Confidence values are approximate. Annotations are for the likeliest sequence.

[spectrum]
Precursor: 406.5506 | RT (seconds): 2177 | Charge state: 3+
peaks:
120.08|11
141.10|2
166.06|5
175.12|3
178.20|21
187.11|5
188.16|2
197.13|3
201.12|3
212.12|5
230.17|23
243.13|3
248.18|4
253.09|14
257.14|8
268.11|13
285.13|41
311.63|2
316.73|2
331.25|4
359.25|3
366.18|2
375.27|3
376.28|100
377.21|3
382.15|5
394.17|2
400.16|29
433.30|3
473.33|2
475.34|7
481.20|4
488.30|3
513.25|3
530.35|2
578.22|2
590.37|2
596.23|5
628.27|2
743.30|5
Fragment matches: 376.28 = y1; 475.34 = y2; 590.37 = y3; 285.13 = b2; 400.16 = b3; 513.25 = b4; 628.27 = b5; 743.30 = b6; 359.25 = y1-NH3; 382.15 = b3-H2O; 257.14 = a2; 253.09 = int. HD; 366.18 = int. HDI; 481.20 = int. HDID; 120.08 = imm. F; 230.17 = whole tag
Candidates, best first: {"FHDIDDVK(tmt)": "99%"}
Chemical formula: C52[13C]4H85N12[15N]O17 | Calculated mass: 1216.6291 Da | Precursor error: +0.7 ppm | Precursor neutral mass: 1216.630 Da | Order not fixed by the main ion series: F1-H2

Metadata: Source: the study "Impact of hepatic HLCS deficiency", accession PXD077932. Species sampled: Mus musculus. The sample: run type: fraction series; material: liver; genotype: Hlcs floxed; time: 24 h fasted; tmt mix: eGFP-injected control and iCre-injected Hlcs liver knockout; fraction: 8. Proteolysis: trypsin. Setup: Orbitrap Fusion Lumos, HCD.